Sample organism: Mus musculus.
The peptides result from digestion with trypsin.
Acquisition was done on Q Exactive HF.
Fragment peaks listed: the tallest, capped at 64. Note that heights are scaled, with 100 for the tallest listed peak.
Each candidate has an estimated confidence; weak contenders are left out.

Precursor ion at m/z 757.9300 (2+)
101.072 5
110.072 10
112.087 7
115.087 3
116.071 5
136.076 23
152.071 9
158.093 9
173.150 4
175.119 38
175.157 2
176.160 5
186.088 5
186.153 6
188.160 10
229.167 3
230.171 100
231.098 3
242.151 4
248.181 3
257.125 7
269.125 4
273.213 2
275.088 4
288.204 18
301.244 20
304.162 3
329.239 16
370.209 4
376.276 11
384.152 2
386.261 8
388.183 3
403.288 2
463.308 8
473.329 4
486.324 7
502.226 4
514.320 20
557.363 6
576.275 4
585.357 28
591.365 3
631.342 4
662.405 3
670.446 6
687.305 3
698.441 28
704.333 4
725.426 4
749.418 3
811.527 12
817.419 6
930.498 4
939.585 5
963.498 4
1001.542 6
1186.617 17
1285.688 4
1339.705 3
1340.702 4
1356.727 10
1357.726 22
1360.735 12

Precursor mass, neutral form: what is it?
Using (m/z − 1.00728) × 2, the mass is 1513.845 Da.

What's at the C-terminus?
R (arginine).

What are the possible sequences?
{"[TMT6plex]-VGQALLQGNTER": "99%"}

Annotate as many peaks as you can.
175.119 y1, 304.162 y2, 576.275 y5, 704.333 y6, 817.419 y7, 930.498 y8, 1001.542 y9, 1186.617 y11, 329.239 b1, 386.261 b2, 514.320 b3, 585.357 b4, 698.441 b5, 811.527 b6, 939.585 b7, 158.093 y1-17, 388.183 y3-17, 502.226 y4-17, 687.305 y6-17, 301.244 a1, 486.324 a3, 557.363 a4, 670.446 a5, 749.418 prec-17(2+), 186.088 internal-GQ, 231.098 internal-TE, 242.151 internal-LQ, 257.125 internal-GQA, 370.209 internal-GQAL, 101.072 imm Q, 112.087 imm R-17, 230.171 cleaved tag

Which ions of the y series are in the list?
y1, y2, y5, y6, y7, y8, y9 and y11.

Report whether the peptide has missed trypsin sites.
There are none.